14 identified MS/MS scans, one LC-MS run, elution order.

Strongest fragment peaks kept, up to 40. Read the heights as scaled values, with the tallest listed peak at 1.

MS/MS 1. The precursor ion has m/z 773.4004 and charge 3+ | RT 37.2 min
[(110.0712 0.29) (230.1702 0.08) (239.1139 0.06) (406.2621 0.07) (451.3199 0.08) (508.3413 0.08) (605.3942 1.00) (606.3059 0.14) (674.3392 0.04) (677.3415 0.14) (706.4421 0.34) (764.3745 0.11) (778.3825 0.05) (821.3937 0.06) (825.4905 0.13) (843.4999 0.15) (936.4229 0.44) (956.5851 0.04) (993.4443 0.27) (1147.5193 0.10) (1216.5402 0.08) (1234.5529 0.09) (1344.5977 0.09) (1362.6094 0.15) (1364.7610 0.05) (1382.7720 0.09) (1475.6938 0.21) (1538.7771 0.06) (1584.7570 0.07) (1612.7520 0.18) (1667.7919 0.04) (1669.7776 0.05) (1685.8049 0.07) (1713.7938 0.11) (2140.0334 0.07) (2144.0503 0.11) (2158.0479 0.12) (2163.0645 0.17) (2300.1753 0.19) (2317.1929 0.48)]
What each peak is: y3 at 605.3942, b7 at 936.4229, y4 at 706.4421, Imm-H at 110.0712, b8 at 993.4443, b13 at 1475.6938, b14 at 1612.7520, b12 at 1362.6094, y5 at 843.4999, b3 at 606.3059, b4 at 677.3415, y5-H2O at 825.4905, b15 at 1713.7938, b5 at 764.3745, b10 at 1147.5193, b12-H2O at 1344.5977, b11 at 1234.5529, y11 at 1382.7720, y1 at 451.3199, b11-H2O at 1216.5402, y2 at 508.3413, a14 at 1584.7570, a15 at 1685.8049, internal HT at 239.1139, b6 at 821.3937, y11-H2O at 1364.7610, y6 at 956.5851
Match: [+304.2071]-GEDASGDGPGSQLHTPGK[+304.2071] (0.99)

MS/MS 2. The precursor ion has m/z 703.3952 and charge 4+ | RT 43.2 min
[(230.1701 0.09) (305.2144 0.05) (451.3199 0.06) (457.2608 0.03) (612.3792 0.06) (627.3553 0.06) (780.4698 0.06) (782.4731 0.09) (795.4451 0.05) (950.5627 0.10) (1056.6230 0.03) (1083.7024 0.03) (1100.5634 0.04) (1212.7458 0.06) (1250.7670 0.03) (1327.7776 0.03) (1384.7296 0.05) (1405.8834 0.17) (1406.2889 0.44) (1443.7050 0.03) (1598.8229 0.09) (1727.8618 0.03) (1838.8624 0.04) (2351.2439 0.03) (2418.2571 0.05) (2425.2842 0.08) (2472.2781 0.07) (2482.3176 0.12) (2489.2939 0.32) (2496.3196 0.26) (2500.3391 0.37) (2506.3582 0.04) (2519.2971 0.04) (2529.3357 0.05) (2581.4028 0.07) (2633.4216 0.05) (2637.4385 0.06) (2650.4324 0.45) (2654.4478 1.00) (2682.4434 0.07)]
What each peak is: b8 at 1598.8229, y1 at 451.3199, y5 at 1212.7458, whole tag at 305.2144, b6 at 1384.7296, b9 at 1727.8618, y6 at 1327.7776, y4 at 1083.7024
Match: [+304.2071]-EEEK[+304.2071]MEVDEAEK[+304.2071]K[+304.2071] (0.90)

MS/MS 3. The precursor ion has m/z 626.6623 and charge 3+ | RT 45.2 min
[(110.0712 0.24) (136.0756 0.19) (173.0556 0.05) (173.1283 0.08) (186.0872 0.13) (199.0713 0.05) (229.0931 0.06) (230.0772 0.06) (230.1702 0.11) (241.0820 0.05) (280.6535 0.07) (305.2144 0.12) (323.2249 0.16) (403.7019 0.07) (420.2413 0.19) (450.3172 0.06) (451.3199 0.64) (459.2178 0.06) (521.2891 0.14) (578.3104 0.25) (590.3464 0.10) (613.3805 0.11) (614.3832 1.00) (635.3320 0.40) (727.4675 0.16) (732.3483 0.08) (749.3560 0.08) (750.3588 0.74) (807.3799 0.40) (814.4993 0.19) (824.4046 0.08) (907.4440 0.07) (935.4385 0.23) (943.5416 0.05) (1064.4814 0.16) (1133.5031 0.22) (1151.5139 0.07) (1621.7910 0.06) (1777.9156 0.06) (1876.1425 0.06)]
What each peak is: y2 at 614.3832, b5 at 750.3588, y1 at 451.3199, b6 at 807.3799, b4 at 635.3320, b3 at 578.3104, b7 at 935.4385, b9-H2O at 1133.5031, y4 at 814.4993, Imm-Y at 136.0756, b1 at 420.2413, y3 at 727.4675, b8 at 1064.4814, b2 at 521.2891, internal GQ at 186.0872, whole tag at 305.2144, b5-H2O at 732.3483, b9 at 1151.5139, a7 at 907.4440, internal GGD at 230.0772, y5 at 943.5416, internal GD at 173.0556
Match: [+304.2071]-DTGGDGQESLYK[+304.2071] (0.99)

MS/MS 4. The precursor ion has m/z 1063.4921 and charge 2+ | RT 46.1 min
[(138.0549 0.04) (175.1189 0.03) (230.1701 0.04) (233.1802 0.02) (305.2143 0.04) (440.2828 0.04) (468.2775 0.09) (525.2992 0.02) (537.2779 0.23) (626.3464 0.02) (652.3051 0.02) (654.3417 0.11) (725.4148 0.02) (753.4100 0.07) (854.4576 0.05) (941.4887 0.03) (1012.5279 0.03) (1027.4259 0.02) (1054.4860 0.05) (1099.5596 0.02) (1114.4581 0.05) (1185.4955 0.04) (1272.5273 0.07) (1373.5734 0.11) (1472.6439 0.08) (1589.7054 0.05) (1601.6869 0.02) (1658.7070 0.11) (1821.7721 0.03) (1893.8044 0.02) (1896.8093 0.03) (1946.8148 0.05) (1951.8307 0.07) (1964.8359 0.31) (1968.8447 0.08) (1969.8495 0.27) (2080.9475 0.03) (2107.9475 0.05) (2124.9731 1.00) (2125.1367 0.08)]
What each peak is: y4 at 537.2779, b3 at 654.3417, y15 at 1658.7070, y12 at 1373.5734, b1 at 468.2775, y13 at 1472.6439, b4 at 753.4100, y11 at 1272.5273, p-H2O++ at 1054.4860, y9 at 1114.4581, b12 at 1589.7054, b5 at 854.4576, y10 at 1185.4955, whole tag at 305.2143, a1 at 440.2828, y1 at 175.1189, b6 at 941.4887, b7 at 1012.5279, a3 at 626.3464, b2 at 525.2992, y8 at 1027.4259, a4 at 725.4148, b8 at 1099.5596, y5 at 652.3051, y14 at 1601.6869
Match: [+304.2071]-YGEVTSASNC[+57.0215]TDFQSR (0.99)

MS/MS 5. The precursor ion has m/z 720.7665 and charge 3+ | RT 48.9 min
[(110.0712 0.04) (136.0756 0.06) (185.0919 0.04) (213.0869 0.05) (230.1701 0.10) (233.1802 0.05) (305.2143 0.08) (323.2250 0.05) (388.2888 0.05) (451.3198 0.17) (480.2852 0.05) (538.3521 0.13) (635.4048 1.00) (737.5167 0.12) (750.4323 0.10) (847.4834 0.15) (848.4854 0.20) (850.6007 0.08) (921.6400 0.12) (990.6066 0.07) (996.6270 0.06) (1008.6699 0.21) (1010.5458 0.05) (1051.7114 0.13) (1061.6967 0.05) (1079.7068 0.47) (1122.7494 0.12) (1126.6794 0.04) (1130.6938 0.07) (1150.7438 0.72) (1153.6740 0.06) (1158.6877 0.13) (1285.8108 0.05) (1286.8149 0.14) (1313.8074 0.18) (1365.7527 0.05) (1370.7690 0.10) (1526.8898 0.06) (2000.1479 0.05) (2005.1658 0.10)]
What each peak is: y3 at 635.4048, b6 at 1150.7438, b5 at 1079.7068, b4 at 1008.6699, b7 at 1313.8074, y1 at 451.3198, y5 at 847.4834, a5 at 1051.7114, y2 at 538.3521, b3 at 921.6400, b1 at 737.5167, a6 at 1122.7494, y4 at 750.4323, b2 at 850.6007, whole tag at 305.2143, Imm-Y at 136.0756, y6 at 1010.5458, internal PD at 213.0869, a7 at 1285.8108, b5-H2O at 1061.6967, internal PS at 185.0919
Match: [+304.2071]-K[+304.2071]LASAAYPDPSK[+304.2071] (0.99)

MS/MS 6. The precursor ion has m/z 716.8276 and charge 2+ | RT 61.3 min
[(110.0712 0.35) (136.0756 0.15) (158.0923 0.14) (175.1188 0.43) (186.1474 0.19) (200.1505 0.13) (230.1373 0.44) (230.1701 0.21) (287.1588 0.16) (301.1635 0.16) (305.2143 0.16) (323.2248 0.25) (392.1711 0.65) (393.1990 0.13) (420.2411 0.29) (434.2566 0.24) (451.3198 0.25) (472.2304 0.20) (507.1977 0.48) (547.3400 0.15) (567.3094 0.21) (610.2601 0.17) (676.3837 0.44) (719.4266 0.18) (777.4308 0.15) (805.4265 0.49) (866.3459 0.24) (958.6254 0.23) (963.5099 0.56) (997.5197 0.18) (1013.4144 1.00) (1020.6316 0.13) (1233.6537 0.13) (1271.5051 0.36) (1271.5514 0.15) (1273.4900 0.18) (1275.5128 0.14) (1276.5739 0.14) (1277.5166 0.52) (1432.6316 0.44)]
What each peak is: y8 at 1013.4144, y3 at 392.1711, y4 at 507.1977, y1 at 175.1188, b1 at 420.2411, y7 at 866.3459, b2 at 567.3094, whole tag at 305.2143, y1-NH3 at 158.0923
Match: [+304.2071]-DFPFDDC[+57.0215]GR (0.99)

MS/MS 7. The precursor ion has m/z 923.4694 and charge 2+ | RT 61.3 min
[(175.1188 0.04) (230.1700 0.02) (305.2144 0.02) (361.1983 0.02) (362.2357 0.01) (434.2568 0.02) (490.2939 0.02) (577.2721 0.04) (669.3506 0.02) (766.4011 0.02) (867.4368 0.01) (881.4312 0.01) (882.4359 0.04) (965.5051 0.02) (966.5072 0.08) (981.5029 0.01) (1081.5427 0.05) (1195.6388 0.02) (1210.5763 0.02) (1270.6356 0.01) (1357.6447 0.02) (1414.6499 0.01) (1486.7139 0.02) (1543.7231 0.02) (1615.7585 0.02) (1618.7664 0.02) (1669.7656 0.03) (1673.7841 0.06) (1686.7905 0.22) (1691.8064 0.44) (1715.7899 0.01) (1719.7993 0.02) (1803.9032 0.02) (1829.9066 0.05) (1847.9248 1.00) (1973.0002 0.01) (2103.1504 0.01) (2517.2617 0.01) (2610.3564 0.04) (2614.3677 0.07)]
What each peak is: b7 at 1081.5427, y1 at 175.1188, b2 at 490.2939, y8 at 965.5051, whole tag at 305.2144, b4 at 766.4011, b1 at 362.2357, b5 at 881.4312
Match: [+304.2071]-GQFEDVTLYQGER (0.90)

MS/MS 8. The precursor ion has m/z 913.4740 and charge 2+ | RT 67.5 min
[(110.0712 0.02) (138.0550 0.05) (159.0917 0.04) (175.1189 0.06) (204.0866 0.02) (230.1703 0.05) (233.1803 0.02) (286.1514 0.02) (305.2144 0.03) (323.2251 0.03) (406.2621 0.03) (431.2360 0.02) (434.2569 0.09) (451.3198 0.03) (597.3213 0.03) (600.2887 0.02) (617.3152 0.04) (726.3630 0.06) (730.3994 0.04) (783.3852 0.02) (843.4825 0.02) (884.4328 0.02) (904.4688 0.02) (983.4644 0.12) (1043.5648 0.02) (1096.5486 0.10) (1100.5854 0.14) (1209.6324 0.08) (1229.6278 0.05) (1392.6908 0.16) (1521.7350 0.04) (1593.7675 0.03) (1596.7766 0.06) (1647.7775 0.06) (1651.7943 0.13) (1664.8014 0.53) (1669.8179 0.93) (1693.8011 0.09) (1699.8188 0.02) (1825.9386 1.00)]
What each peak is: p at 1825.9386, y11 at 1392.6908, y9 at 1100.5854, b6 at 983.4644, b7 at 1096.5486, b1 at 434.2569, b8 at 1209.6324, y1 at 175.1189, b3 at 726.3630, y10 at 1229.6278, y5 at 730.3994, y4 at 617.3152, Imm-W at 159.0917, whole tag at 305.2144, b2 at 597.3213, a1 at 406.2621, y6 at 843.4825, b4 at 783.3852, y4-NH3 at 600.2887, p-H2O++ at 904.4688, y3 at 431.2360, y2-NH3 at 286.1514, y8 at 1043.5648
Match: [+304.2071]-EYEGEAILWQQR (0.99)

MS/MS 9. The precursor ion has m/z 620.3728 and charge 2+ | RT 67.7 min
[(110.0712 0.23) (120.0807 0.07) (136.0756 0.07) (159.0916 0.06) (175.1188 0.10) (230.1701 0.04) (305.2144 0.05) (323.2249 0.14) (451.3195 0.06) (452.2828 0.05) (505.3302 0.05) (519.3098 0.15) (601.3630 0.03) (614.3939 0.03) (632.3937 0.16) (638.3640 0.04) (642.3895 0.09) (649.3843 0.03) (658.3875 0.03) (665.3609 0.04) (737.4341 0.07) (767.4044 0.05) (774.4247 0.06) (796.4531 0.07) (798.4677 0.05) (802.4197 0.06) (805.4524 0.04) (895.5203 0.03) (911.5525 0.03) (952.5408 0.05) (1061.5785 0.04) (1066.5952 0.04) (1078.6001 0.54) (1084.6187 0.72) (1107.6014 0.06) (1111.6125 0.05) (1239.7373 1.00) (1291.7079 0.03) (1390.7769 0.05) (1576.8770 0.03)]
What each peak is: p at 1239.7373, y1 at 175.1188, Imm-F at 120.0807, b5 at 796.4531, b7 at 952.5408, whole tag at 305.2144, b2 at 505.3302, b6 at 895.5203, b4 at 649.3843
Match: [+304.2071]-SISGFVGLR (0.90)
Likely interfering peptide: [+304.2071]-M[+15.9949]VNHFIAEFK[+304.2071]/3 at m/z 620.68, with y1 at 451.3195, b3 at 665.3609, y4 at 798.4677, b4 at 802.4197, y5 at 911.5525

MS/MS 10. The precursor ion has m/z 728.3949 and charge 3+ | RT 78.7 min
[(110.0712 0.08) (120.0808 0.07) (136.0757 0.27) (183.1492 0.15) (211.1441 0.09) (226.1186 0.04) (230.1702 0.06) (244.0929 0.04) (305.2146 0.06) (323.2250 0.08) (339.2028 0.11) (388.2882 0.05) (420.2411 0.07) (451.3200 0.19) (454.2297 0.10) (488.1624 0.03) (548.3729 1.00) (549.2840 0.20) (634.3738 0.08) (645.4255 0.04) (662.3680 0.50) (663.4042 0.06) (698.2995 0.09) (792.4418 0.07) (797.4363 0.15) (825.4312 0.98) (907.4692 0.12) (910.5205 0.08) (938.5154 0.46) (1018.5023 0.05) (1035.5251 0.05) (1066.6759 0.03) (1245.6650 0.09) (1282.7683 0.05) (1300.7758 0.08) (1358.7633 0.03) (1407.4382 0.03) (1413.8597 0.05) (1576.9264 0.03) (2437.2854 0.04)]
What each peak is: y2 at 548.3729, b4 at 825.4312, b3 at 662.3680, b5 at 938.5154, Imm-Y at 136.0757, b2 at 549.2840, y1 at 451.3200, a4 at 797.4363, internal IP-CO at 183.1492, y5 at 907.4692, internal PLQ at 339.2028, internal PLQD at 454.2297, internal IP at 211.1441, internal PLQDED at 698.2995, y8 at 1245.6650, a3 at 634.3738, a5 at 910.5205, y4 at 792.4418, b1 at 420.2411, y3 at 663.4042, whole tag at 305.2146, y6 at 1035.5251, y6-NH3 at 1018.5023, internal QD at 244.0929, internal QDED at 488.1624
Match: [+304.2071]-DEIYIPLQDEDPK[+304.2071] (0.99)

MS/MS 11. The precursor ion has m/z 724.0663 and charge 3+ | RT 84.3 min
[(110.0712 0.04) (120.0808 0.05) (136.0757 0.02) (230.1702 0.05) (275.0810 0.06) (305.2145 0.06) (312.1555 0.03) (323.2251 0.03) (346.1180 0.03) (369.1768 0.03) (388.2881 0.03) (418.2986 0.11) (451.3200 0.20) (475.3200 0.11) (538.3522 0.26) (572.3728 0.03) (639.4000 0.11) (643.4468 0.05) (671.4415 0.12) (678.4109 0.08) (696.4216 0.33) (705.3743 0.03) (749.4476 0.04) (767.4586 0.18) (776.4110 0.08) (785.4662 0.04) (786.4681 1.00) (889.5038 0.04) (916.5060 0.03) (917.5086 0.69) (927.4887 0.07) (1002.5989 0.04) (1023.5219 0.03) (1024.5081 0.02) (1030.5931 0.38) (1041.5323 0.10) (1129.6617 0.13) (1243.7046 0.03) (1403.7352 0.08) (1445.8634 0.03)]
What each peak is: b5 at 786.4681, b6 at 917.5086, b7 at 1030.5931, y4 at 696.4216, y2 at 538.3522, y1 at 451.3200, y5 at 767.4586, b8 at 1129.6617, b4 at 671.4415, b1 at 418.2986, b2 at 475.3200, y3 at 639.4000, y7 at 1041.5323, b10 at 1403.7352, y4-H2O at 678.4109, y6 at 927.4887, internal NC[+57.0215] at 275.0810, whole tag at 305.2145, a4 at 643.4468, a7 at 1002.5989, y5-H2O at 749.4476, b9 at 1243.7046, b3 at 572.3728, internal GPVD at 369.1768, internal PVD at 312.1555, internal NC[+57.0215]A at 346.1180, y7-H2O at 1023.5219, y7-NH3 at 1024.5081
Match: [+304.2071]-LGPVDMLVNC[+57.0215]AGTSK[+304.2071] (0.99)

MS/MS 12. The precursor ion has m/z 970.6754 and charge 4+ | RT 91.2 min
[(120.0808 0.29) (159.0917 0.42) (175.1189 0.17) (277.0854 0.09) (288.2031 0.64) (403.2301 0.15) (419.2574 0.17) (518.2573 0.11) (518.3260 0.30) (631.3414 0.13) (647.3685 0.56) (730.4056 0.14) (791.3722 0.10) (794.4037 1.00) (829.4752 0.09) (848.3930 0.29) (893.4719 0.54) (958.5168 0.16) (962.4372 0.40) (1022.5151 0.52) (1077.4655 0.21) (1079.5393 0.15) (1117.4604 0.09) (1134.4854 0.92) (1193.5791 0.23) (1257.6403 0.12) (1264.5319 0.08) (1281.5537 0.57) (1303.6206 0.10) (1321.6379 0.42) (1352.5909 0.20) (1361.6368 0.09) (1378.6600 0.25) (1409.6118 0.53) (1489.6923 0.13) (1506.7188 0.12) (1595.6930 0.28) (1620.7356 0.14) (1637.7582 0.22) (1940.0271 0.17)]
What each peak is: b4 at 794.4037, y10 at 1134.4854, y2 at 288.2031, y11 at 1281.5537, b3 at 647.3685, b5 at 893.4719, y13 at 1409.6118, b6 at 1022.5151, b9 at 1321.6379, Imm-W at 159.0917, y8 at 962.4372, b2 at 518.3260, y7 at 848.3930, Imm-F at 120.0808, y14 at 1595.6930, b10 at 1378.6600, b8 at 1193.5791, b12 at 1637.7582, y9 at 1077.4655, y12 at 1352.5909, y1 at 175.1189, b1 at 419.2574, b6-CH4SO at 958.5168, y3 at 403.2301, b7 at 1079.5393, b12-NH3 at 1620.7356, b4-CH4SO at 730.4056, b11-NH3 at 1489.6923, y5 at 631.3414, b9-CH4SO at 1257.6403, b11 at 1506.7188, y4 at 518.2573, b9-H2O at 1303.6206, y6 at 791.3722, b5-CH4SO at 829.4752, internal EM[+15.9949] at 277.0854, b10-NH3 at 1361.6368, y10-NH3 at 1117.4604, y11-NH3 at 1264.5319
Match: [+304.2071]-NVEM[+15.9949]VEGNQGQMC[+57.0215]INMEWGAFGDNGC[+57.0215]LDDIR (0.99)

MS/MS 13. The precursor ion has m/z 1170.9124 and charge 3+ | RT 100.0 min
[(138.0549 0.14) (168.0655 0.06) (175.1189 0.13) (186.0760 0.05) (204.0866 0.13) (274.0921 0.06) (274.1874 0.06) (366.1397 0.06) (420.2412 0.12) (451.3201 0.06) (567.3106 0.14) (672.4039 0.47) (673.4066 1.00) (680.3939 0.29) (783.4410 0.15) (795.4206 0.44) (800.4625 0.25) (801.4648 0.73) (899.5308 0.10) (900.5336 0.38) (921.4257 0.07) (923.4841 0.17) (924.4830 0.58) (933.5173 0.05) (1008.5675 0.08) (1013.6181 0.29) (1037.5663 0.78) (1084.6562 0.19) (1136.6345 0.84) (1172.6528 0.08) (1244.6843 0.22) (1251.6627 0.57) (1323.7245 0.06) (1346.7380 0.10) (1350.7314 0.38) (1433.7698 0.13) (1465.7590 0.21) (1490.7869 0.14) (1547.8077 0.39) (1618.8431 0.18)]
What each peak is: y6 at 672.4039, b4 at 795.4206, b3 at 680.3939, y7 at 800.4625, b5 at 923.4841, y7-NH3 at 783.4410, b2 at 567.3106, y1 at 175.1189, b1 at 420.2412, y8 at 899.5308, y2 at 274.1874
Match: [+304.2071]-DFLDQLVDVDGDEEAGGSTC[+57.0215]ALVQPSTIVR (0.90)

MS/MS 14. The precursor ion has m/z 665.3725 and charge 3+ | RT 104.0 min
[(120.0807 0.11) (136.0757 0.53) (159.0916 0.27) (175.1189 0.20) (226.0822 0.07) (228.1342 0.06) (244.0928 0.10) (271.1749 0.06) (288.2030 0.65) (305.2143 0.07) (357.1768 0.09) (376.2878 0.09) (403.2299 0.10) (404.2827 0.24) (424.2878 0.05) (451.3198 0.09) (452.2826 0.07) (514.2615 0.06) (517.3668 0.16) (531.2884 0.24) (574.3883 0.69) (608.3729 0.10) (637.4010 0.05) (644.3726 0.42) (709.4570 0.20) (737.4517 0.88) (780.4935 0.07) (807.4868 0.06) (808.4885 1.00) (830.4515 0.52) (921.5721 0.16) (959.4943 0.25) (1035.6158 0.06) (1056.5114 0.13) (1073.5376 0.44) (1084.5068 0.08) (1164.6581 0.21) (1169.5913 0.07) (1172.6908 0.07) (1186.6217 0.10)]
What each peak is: b5 at 808.4885, b4 at 737.4517, b3 at 574.3883, y2 at 288.2030, Imm-Y at 136.0757, y6 at 830.4515, y8 at 1073.5376, y5 at 644.3726, Imm-W at 159.0916, y7 at 959.4943, y4 at 531.2884, b1 at 404.2827, b8 at 1164.6581, y1 at 175.1189, a4 at 709.4570, b6 at 921.5721, b2 at 517.3668, y8-NH3 at 1056.5114, y9 at 1186.6217, internal NE at 244.0928, y3 at 403.2299, internal LNE at 357.1768, a1 at 376.2878, whole tag at 305.2143, a5 at 780.4935, internal NE-H2O at 226.0822, y9-NH3 at 1169.5913, internal LN at 228.1342, b7 at 1035.6158, y4-NH3 at 514.2615, y2-NH3 at 271.1749
Match: [+304.2071]-VLGYALNEWLQDIR (0.99)

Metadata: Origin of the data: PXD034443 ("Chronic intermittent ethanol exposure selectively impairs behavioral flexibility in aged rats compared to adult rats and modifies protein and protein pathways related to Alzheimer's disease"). Organism of origin: Rattus norvegicus. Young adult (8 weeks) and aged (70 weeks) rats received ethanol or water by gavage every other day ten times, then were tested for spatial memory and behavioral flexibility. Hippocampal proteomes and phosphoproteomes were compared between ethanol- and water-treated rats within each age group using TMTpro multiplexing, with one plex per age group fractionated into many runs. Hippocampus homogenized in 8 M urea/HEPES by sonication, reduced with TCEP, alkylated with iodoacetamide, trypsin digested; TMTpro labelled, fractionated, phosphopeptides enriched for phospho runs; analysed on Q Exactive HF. Digestion was done with trypsin. The peptides were measured on Q Exactive HF.